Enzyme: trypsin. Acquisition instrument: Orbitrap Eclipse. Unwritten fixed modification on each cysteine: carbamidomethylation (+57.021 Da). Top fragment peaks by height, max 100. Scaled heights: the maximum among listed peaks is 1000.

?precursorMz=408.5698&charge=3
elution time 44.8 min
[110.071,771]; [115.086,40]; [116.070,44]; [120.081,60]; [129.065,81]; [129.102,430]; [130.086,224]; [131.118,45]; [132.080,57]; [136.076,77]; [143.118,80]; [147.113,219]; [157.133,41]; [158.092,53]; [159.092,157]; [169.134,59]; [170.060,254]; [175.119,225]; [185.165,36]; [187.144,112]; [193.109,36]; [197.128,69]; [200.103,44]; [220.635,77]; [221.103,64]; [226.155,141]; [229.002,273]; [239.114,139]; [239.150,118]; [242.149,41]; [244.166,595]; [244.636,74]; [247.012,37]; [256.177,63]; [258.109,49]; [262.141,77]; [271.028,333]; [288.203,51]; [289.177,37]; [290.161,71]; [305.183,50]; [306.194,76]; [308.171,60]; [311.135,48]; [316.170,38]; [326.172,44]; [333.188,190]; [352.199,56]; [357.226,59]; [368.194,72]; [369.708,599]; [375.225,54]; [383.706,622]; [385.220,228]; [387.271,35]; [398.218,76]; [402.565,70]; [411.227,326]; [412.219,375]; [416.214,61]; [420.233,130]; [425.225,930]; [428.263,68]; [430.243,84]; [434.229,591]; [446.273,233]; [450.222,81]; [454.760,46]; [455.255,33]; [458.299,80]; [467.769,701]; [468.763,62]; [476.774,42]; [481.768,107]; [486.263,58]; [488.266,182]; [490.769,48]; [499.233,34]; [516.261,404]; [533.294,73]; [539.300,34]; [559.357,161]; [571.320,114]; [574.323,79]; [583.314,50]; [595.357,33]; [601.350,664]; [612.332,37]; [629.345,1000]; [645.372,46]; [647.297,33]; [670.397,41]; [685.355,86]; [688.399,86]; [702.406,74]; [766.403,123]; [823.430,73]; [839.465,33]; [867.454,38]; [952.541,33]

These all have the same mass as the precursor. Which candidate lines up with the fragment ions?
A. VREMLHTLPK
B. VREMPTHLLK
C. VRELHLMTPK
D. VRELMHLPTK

Option A.

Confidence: almost certain
Fragment annotation: y1 at 147.113; y2 at 244.166; y4 at 458.299; y5 at 595.357; b2 at 256.177; b3 at 385.220; b4 at 516.261; b5 at 629.345; b6 at 766.403; b6(2+) at 383.706; b7 at 867.454; b7(2+) at 434.229; b8(2+) at 490.769; b9(2+) at 539.300; y1-H2O at 129.102; y1-NH3 at 130.086; y2-H2O at 226.155; y5-H2O(2+) at 289.177; b2-NH3 at 239.150; b2-NH3(2+) at 120.081; b3-NH3 at 368.194; b4-NH3 at 499.233; b7-H2O(2+) at 425.225; b8-H2O(2+) at 481.768; a3 at 357.226; a4 at 488.266; a5 at 601.350; prec-H2O(3+) at 402.565; int. HT-H2O at 221.103; int. HT at 239.114; int. LHT at 352.199; imm H at 110.071